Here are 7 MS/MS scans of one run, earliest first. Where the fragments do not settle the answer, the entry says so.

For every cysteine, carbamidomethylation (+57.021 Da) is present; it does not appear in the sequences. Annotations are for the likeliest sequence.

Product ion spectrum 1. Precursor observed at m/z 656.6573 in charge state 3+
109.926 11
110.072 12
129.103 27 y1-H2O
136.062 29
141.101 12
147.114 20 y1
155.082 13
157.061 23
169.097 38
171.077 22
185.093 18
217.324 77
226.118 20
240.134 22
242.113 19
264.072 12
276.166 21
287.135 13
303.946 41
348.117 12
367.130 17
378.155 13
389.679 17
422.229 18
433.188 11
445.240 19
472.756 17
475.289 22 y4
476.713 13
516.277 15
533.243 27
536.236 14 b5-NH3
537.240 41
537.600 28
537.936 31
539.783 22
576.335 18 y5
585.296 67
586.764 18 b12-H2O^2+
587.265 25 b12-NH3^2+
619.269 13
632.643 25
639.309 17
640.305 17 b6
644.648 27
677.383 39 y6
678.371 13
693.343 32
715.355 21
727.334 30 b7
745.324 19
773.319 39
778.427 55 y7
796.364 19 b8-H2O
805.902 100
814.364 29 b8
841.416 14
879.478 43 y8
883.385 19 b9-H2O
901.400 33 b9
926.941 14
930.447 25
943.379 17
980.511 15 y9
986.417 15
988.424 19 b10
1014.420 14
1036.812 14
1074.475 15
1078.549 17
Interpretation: RLEN(-17.03)GSSSSSTTTTTVQTK 0.65
Neutral mass: 1966.950 Da

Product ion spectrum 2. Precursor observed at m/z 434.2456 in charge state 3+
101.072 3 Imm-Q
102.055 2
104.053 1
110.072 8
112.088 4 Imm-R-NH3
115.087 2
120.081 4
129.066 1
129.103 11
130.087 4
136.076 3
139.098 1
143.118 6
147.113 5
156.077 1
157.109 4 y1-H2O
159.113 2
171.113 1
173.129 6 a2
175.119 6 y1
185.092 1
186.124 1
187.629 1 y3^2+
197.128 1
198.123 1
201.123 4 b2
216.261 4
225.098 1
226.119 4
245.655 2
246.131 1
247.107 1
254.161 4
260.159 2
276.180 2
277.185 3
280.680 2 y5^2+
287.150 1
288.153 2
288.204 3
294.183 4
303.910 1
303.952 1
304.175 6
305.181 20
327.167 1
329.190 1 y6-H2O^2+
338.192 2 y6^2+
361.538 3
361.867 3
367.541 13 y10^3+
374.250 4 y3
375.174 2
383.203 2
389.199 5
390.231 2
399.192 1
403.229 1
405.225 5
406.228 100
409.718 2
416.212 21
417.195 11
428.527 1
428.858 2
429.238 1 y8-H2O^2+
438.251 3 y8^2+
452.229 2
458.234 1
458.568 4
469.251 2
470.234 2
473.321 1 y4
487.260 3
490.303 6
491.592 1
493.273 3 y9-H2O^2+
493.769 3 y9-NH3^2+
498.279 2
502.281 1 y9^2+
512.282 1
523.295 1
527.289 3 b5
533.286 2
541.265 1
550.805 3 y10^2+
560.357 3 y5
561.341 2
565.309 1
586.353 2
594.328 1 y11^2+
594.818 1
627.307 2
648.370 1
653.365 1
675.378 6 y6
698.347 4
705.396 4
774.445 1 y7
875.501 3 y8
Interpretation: LSPQTVN(+0.98)SVAKR 0.90
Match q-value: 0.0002 | Neutral mass: 1299.715 Da

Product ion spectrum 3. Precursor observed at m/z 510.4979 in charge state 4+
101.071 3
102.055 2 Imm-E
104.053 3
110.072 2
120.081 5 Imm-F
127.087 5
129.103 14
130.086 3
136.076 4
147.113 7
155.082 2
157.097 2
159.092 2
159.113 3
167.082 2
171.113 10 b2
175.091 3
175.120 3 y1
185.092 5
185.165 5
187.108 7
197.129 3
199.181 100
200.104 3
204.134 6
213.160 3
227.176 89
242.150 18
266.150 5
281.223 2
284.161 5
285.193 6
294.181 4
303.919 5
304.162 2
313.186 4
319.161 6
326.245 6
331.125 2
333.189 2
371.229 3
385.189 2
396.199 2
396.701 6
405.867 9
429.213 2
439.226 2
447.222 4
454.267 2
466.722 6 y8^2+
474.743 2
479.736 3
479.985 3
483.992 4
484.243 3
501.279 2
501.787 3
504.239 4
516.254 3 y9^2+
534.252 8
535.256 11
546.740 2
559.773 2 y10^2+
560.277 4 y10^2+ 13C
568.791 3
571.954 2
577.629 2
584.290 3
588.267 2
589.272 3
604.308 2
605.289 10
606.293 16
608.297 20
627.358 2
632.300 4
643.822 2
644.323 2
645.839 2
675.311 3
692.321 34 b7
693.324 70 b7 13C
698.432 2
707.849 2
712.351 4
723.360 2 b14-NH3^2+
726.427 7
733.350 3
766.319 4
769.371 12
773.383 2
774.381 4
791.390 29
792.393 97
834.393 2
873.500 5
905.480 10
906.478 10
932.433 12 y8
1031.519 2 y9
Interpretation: IGDTASFEVSVEARSCPGR via the M+1 peak 0.30
Neutral mass: 2037.962 Da (M+1 peak)

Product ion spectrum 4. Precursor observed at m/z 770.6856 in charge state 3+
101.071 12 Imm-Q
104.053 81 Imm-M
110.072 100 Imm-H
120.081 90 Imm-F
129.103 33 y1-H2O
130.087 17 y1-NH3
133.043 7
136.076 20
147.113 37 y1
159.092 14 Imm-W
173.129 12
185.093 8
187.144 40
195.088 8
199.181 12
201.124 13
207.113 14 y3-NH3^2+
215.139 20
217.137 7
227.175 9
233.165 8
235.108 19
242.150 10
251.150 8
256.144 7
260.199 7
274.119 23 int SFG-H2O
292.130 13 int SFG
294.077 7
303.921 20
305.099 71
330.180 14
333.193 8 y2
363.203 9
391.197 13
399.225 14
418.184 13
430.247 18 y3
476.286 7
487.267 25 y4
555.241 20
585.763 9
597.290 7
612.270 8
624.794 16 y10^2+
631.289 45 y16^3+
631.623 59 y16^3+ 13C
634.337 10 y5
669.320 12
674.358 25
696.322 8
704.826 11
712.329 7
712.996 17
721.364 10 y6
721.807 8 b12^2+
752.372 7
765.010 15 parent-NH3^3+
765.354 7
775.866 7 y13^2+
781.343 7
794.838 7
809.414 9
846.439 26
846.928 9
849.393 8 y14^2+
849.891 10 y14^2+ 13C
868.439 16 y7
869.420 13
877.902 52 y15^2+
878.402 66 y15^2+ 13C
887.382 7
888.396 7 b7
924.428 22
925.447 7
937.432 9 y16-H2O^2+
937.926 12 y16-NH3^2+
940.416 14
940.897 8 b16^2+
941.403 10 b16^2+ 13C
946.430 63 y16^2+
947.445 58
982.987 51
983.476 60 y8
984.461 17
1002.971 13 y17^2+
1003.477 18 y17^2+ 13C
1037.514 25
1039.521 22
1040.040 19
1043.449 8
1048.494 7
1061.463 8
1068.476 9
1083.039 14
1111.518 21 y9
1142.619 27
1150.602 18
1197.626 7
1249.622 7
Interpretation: (+43.01)-MMIHGFQSSHQDFSFGPWK 0.60
Neutral mass: 2309.035 Da

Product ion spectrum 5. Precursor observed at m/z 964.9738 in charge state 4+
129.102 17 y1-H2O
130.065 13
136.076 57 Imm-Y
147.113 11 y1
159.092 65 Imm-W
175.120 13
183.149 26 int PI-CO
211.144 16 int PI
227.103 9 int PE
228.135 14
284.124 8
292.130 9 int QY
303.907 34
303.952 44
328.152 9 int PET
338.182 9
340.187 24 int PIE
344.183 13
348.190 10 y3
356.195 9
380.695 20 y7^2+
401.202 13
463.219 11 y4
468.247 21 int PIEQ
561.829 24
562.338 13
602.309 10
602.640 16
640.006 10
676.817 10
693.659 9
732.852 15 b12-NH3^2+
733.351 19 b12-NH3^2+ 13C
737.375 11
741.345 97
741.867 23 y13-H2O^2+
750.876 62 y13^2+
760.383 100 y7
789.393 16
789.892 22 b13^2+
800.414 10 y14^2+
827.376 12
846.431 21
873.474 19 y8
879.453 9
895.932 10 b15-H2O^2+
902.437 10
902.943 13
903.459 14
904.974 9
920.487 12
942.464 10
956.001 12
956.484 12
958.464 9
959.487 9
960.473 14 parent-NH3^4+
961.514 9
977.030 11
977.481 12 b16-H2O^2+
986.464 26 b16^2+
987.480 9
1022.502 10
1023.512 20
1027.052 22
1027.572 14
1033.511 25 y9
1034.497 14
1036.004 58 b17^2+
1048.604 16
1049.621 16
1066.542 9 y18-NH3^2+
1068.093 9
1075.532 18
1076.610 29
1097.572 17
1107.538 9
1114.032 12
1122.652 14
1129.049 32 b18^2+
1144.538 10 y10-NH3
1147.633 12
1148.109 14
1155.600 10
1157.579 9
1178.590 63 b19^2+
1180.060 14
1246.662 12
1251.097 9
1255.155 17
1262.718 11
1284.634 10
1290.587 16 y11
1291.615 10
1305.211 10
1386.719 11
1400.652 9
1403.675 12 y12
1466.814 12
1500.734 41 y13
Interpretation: YKGQYRPSDLLCPETYVWVPIEQCLPSLDNSK via the M+1 peak 0.90
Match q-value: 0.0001 | Neutral mass: 3855.866 Da (M+1 peak)

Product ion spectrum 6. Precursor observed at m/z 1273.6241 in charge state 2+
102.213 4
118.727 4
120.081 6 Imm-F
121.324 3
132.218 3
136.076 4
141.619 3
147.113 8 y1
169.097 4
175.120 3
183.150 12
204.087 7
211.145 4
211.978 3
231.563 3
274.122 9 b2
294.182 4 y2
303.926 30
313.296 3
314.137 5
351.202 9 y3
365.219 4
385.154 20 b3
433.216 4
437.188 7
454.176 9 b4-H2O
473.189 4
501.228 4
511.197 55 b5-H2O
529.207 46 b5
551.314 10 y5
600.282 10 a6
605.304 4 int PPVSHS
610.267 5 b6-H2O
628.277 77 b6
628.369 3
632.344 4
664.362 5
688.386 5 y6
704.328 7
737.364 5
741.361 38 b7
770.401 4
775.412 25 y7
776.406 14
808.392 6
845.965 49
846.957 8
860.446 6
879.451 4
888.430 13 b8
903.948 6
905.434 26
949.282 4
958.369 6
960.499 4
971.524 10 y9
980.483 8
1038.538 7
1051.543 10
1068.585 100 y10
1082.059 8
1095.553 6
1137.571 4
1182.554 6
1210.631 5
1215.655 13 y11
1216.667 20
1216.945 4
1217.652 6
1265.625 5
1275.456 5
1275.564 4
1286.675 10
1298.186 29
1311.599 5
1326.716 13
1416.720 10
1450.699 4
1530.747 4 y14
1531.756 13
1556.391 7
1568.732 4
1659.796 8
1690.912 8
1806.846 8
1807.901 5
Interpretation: CLQ(-17.03)SGVLFQDEAFPPVSHSLGFK 0.75
Neutral mass: 2545.234 Da

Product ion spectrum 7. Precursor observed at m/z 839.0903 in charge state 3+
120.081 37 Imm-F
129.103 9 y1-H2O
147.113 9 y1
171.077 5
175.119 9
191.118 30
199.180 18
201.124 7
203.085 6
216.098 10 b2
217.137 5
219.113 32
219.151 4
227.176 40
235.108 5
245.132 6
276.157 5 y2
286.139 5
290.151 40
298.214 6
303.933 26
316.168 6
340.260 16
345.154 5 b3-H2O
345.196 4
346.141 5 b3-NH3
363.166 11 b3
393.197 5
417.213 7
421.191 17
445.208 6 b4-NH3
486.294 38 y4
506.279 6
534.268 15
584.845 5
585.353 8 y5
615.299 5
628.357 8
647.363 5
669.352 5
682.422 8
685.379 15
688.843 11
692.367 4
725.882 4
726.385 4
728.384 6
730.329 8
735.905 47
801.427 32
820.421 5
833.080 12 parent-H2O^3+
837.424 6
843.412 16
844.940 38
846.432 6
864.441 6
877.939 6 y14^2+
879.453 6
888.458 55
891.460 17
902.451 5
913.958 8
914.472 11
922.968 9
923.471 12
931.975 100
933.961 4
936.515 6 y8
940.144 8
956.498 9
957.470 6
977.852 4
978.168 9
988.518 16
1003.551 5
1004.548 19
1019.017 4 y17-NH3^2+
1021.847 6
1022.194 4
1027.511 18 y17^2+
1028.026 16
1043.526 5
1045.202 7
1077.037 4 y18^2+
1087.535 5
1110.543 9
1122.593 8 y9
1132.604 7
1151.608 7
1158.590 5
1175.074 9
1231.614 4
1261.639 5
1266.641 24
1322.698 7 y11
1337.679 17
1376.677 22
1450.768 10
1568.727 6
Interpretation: QSFVGEIW(+31.99)DVSLWDHVVPLEK 0.85
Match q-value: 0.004 | Neutral mass: 2514.249 Da

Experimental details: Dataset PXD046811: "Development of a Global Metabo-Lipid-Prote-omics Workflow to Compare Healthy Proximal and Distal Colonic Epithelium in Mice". Sample species: Mus musculus. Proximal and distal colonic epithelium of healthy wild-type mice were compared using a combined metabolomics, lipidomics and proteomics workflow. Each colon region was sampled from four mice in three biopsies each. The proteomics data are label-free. Sample conditions: genotype: wild type; health: healthy. The protease here was trypsin. How were the spectra acquired? On Q Exactive HF-X, using HCD.